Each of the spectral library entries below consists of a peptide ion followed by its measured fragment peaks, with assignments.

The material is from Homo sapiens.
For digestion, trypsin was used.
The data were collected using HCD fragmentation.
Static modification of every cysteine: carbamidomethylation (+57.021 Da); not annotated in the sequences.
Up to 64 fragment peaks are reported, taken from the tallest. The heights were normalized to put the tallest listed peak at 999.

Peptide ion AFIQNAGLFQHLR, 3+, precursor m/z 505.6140
{101.071, 101} Q immonium
{110.072, 55} H immonium
{120.081, 999} F immonium
{131.118, 109}
{133.032, 27}
{158.092, 43} y1-NH3
{175.119, 196} y1
{186.087, 43} internal-NA
{191.118, 834} a2
{212.068, 121}
{212.085, 162}
{212.095, 96}
{212.105, 56}
{219.080, 36}
{219.113, 478} b2
{225.099, 38}
{225.123, 47}
{226.082, 40}
{233.164, 155}
{242.150, 177} internal-IQ
{243.108, 153} internal-QN
{281.300, 25}
{288.203, 94} y2
{297.119, 46}
{332.197, 26} b3
{350.700, 50} y5(2+)
{354.140, 159}
{356.193, 82} internal-IQN
{398.679, 38}
{419.996, 47}
{425.260, 198} y3
{427.957, 26}
{432.912, 35} y11(3+)
{433.698, 118}
{435.750, 154} y7(2+)
{438.243, 25}
{439.228, 35}
{467.225, 25}
{471.269, 127} y8(2+)
{476.262, 27}
{519.777, 33} y9-NH3(2+)
{528.291, 238} y9(2+)
{553.321, 235} y4
{574.800, 43}
{575.299, 100}
{583.313, 399}
{583.808, 722} y10-NH3(2+)
{592.318, 181} y10(2+)
{614.295, 31}
{631.844, 46}
{640.350, 45} y11-NH3(2+)
{648.862, 299} y11(2+)
{656.325, 26}
{683.362, 33} y5-NH3
{700.389, 473} y5
{813.472, 96} y6
{870.493, 383} y7
{894.030, 25}
{941.529, 170} y8
{1055.574, 308} y9
{1066.537, 27}
{1266.076, 25}
{1333.396, 32}
{1440.226, 27}
Probability: 0.99